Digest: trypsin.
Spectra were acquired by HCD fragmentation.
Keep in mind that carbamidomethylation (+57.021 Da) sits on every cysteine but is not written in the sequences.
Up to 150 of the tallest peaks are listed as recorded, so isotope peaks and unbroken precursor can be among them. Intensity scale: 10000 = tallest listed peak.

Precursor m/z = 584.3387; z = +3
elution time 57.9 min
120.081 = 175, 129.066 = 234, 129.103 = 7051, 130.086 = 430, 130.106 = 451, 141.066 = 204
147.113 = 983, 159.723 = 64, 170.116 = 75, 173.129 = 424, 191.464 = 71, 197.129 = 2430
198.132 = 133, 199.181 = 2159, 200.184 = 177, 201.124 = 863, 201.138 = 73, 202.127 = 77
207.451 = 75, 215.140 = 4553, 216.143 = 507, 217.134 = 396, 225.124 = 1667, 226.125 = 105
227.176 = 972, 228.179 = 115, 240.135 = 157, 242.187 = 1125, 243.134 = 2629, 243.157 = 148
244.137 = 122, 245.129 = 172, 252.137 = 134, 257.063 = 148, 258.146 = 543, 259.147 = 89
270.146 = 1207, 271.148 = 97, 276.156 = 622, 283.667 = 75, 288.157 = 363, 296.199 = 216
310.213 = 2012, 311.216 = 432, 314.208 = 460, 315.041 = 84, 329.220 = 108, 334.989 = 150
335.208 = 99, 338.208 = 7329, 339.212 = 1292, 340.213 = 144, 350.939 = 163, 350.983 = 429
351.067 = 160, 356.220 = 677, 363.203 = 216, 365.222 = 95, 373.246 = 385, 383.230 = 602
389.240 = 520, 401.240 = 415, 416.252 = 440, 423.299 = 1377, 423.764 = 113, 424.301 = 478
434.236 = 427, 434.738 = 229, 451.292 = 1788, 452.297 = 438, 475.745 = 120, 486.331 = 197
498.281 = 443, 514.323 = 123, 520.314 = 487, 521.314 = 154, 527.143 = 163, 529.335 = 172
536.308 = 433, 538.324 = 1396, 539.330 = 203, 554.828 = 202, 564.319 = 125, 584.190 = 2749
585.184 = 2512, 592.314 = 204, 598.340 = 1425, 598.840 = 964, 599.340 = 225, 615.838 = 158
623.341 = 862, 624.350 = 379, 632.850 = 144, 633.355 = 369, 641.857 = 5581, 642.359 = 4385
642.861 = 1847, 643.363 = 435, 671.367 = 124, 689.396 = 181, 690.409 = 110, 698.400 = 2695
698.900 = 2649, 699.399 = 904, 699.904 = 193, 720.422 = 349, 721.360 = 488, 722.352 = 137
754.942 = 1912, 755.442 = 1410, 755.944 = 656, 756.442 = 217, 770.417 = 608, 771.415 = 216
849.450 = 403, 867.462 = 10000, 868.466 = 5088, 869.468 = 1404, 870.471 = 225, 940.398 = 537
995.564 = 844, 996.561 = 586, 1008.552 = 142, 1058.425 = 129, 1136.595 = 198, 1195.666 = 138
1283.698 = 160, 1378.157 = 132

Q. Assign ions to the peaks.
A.
147.11,y1 +K
276.16,y2 +E
389.24,y3 +L
536.31,y4 +F
623.34,y5 +S
770.42,y6 +F
867.46,y7 +P
434.24,y7^2+
995.56,y8 +K
498.28,y8^2+
554.83,y9^2+ +L
1195.67,y10 +S
598.34,y10^2+
641.86,y11^2+ +S
698.40,y12^2+ +L
754.94,y13^2+ +L
243.13,b2 +EL
356.22,b3 +L
129.10,y1-18
130.09,y1-17
258.15,y2-18
849.45,y7-18
632.85,y11-18^2+
689.40,y12-18^2+
225.12,b2-18
338.21,b3-18
451.29,b4-18
538.32,b5-18
215.14,a2
173.13,internal-LS-28
199.18,internal-LL-28
201.12,internal-LS
217.13,internal-PF-28
227.18,internal-LL
242.19,internal-LK
245.13,internal-PF
270.15,internal-LSS-18
288.16,internal-LSS
296.20,internal-LLS-18
314.21,internal-LLS
329.22,internal-SLK
401.24,internal-LLSS
416.25,internal-SSLK
592.31,internal-PFSFL
721.36,internal-PFSFLE
120.08,F immonium
130.11,y1-18 M+1
200.18,internal-LL-28 M+1
202.13,internal-LS M+1
216.14,a2 M+1
226.13,b2-18 M+1
228.18,internal-LL M+1
244.14,b2 M+1
259.15,y2-18 M+1
271.15,internal-LSS-18 M+1
339.21,b3-18 M+1
340.21,b3-18 M+2
434.74,y7^2+ M+1
452.30,b4-18 M+1
539.33,b5-18 M+1
598.84,y10^2+ M+1
599.34,y10^2+ M+2
624.35,y5 M+1
642.36,y11^2+ M+1
642.86,y11^2+ M+2
643.36,y11^2+ M+3
698.90,y12^2+ M+1
699.40,y12^2+ M+2
699.90,y12^2+ M+3
755.44,y13^2+ M+1
755.94,y13^2+ M+2
756.44,y13^2+ M+3
771.42,y6 M+1
868.47,y7 M+1
869.47,y7 M+2
870.47,y7 M+3
996.56,y8 M+1

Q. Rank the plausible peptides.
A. ELLLSSLKPFSFLEK (prob. 99%)

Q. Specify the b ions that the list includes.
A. b2 and b3.

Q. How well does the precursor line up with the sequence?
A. Since the calculated m/z is 584.3378, the error works out to +1.5 ppm.

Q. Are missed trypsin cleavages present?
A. Zero missed sites.